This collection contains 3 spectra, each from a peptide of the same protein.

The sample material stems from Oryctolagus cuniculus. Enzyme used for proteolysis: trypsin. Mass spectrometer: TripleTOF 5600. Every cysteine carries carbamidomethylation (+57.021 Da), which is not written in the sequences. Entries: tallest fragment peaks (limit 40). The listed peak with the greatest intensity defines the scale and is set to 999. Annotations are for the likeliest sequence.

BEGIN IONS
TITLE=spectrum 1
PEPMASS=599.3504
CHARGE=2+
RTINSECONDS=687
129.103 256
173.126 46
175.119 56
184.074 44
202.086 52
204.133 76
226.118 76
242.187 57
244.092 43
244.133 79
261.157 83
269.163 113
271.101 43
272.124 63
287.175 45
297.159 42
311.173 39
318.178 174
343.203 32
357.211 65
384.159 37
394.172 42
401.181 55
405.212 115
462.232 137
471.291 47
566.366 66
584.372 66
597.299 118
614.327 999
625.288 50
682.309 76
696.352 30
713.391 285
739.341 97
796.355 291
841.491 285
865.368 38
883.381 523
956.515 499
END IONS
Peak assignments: 614.33 [y5], 956.52 [y8], 713.39 [y6], 841.49 [y7], 597.30 [y5-NH3], 566.37 [b5-H2O], 584.37 [b5], 357.21 [b3], 242.19 [b2], 175.12 [y1], 401.18 [y3-NH3], 471.29 [internal-KDKV], 244.09 [internal-NE], 311.17 [internal-PVN]
Putative IDs: {"LKDKVPVNER": 0.99}

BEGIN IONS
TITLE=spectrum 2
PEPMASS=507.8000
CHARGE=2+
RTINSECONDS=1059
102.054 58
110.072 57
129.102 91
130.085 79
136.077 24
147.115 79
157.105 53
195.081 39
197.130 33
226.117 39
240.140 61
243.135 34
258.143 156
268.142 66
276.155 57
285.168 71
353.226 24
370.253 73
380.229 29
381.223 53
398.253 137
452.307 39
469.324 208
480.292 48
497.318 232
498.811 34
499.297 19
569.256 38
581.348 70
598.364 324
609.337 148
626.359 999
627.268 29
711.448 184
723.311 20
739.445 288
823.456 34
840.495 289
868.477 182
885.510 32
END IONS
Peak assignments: 626.36 [b5], 598.36 [a5], 840.50 [y7-H2O], 739.45 [b6], 497.32 [b4], 469.32 [a4], 711.45 [a6], 868.48 [b7], 258.14 [y2-H2O], 609.34 [b5-NH3], 398.25 [b3], 129.10 [y1-H2O], 130.09 [y1-NH3], 147.12 [y1], 370.25 [a3], 285.17 [b2], 268.14 [b2-NH3], 102.05 [immonium E], 276.16 [y2], 381.22 [b3-NH3], 480.29 [b4-NH3], 243.14 [internal-EI], 499.30 [parent-NH3^2]
Putative IDs: {"RQLVEIEK": 0.99}

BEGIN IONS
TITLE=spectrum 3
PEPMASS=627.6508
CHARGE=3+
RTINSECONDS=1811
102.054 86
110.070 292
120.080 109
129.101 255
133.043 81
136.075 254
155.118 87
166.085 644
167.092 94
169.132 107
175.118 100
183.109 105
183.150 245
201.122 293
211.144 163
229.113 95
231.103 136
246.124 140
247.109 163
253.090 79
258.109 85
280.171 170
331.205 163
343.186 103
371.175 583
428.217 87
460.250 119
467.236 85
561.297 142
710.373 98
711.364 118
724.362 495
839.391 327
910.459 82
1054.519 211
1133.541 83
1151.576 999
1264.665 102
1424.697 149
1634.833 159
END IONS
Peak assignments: 1151.58 [y10], 371.18 [internal-PIC], 724.36 [y6], 839.39 [y7], 136.08 [immonium Y], 183.15 [internal-PI-CO], 1054.52 [y9], 211.14 [internal-PI], 247.11 [b2], 331.21 [y3], 1634.83 [y14], 1424.70 [y12], 561.30 [y5], 460.25 [y4], 1264.67 [y11], 175.12 [y1], 428.22 [internal-PSKD], 102.05 [immonium E], 1133.54 [y10-H2O], 133.04 [immonium C(cam)]
Putative IDs: {"VM[Oxidation]PICLPSKDYTEVGR": 0.90}

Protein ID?
Haptoglobin (HP, P19007).

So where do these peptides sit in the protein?
RQLVEIEK (169-176), LKDKVPVNER (193-202), VMPICLPSKDYTEVGR (203-218).

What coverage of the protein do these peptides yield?
Of the 347 residues in the protein, the peptides cover 34, or 10%.